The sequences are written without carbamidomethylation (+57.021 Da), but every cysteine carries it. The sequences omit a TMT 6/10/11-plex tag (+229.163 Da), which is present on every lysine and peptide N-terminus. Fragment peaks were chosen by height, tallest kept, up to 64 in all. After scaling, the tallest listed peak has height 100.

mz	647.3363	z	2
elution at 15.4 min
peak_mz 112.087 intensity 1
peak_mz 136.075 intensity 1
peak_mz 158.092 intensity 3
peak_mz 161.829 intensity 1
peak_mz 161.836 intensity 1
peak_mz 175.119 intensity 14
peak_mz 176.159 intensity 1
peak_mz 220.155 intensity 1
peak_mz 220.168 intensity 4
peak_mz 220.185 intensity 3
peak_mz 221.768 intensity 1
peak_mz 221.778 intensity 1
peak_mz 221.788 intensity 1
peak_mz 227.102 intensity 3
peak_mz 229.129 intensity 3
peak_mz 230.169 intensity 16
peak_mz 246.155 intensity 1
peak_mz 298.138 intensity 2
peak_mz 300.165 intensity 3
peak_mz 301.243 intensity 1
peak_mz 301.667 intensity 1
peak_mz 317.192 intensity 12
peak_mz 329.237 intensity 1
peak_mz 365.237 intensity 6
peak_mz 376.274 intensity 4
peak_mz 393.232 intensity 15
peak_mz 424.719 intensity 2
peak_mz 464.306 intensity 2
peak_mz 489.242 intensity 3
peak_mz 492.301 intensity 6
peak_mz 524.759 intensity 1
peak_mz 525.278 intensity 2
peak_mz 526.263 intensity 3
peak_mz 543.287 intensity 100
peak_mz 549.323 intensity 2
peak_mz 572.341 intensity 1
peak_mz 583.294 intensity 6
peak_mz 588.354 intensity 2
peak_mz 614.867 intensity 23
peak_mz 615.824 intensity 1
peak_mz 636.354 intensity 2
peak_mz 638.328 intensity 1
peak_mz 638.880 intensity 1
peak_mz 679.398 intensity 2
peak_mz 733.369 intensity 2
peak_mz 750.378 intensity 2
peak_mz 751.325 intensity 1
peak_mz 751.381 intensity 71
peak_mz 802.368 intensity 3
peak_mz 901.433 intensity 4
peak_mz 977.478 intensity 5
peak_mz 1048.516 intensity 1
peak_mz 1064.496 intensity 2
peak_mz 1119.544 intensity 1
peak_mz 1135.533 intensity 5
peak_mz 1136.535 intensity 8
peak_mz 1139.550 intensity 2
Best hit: YVGSDPEAAR [99%]
Elemental formula: C53[13C]4H89N14[15N]O19
Monoisotopic mass: 1292.6564 Da
Precursor mass error: +1.3 ppm
Share of listed intensity explained: 77%
Bond coverage: 8 of 9
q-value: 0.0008
Residues whose order the peaks leave open: P6-E7
Peak identities: Imm-R-17 at 112.087; Imm-Y at 136.075; y1-17 at 158.092; y1 at 175.119; internal PE at 227.102; y2-17 at 229.129; cleaved tag at 230.169; y2 at 246.155; internal PEA at 298.138; y3-17 at 300.165; y3 at 317.192; a1 at 365.237; b1 at 393.232; a2 at 464.306; b2 at 492.301; y5-18 at 525.278; y5-17 at 526.263; y5 at 543.287; b3 at 549.323; b4 at 636.354; precursor-18(2+) at 638.328; b5-18 at 733.369; b5 at 751.381; y8 at 802.368; y9 at 901.433; b7 at 977.478; b8 at 1048.516; b9 at 1119.544

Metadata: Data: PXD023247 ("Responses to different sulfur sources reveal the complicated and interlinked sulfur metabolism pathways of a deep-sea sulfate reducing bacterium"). Source species: Oceanidesulfovibrio marinus. Experimental condition: run type: fraction series; strain: CS1; material: cells. Protease used: trypsin. Acquisition: HCD on Q Exactive Plus.